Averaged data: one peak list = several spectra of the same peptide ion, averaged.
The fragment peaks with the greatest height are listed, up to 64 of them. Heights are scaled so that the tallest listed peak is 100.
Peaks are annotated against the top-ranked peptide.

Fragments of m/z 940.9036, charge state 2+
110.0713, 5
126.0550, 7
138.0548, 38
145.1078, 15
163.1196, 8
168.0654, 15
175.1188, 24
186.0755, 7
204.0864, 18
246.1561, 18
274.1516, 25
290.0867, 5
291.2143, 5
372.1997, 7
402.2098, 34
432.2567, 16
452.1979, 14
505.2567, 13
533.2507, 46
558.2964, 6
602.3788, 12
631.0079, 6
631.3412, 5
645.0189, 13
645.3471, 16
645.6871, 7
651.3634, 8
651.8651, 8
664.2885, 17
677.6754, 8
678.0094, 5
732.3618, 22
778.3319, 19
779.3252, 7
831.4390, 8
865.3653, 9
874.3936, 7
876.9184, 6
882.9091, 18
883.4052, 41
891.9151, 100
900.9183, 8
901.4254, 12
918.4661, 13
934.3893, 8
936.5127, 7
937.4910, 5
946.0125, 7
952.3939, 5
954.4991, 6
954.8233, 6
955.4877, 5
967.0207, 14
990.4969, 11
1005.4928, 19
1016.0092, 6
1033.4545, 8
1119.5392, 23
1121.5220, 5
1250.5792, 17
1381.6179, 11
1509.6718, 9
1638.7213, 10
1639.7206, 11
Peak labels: y1 +R (175.1188), y4 +GSL (432.2567), b1 +(itraq4)-E (274.1516), b2 +Q (402.2098), b3 +M (533.2507), b4 +M (664.2885), b5 +N (778.3319), b6 +S (865.3653), b7 +S (952.3939), y6-H3PO4 (558.2964), y8-H3PO4 (732.3618), y10-H3PO4 (918.4661), y11-H3PO4 (1005.4928), y12-H3PO4 (1119.5392), y13-H3PO4 (1250.5792), y14-H3PO4 (1381.6179), y15-H3PO4 (1509.6718), b7-H2O (934.3893), b8-H2O (1033.4545), a1 (246.1561), a3 (505.2567), precursor-H3PO4^2 (891.9151), whole tag (145.1078), b5 iso1 (779.3252)
Assignment: (itraq4)-EQMMNSSVSSGS(ph)GSLR (highly likely) or (itraq4)-EQMMNSSVSS(ph)GSGSLR (less likely)
Mods: an iTRAQ 4-plex tag on the N-terminus and phosphorylation on S12
Molecular formula: C67[13C]3H122N22[15N]O31PS2
Backbone bonds with an ion: 9 of 15
Source protein: Disks large homolog 1 (Dlg1, Q811D0)
Protein positions: 562-577
Taxon: Mus musculus

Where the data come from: Taxon: Mus musculus. Ions fragmented via HCD.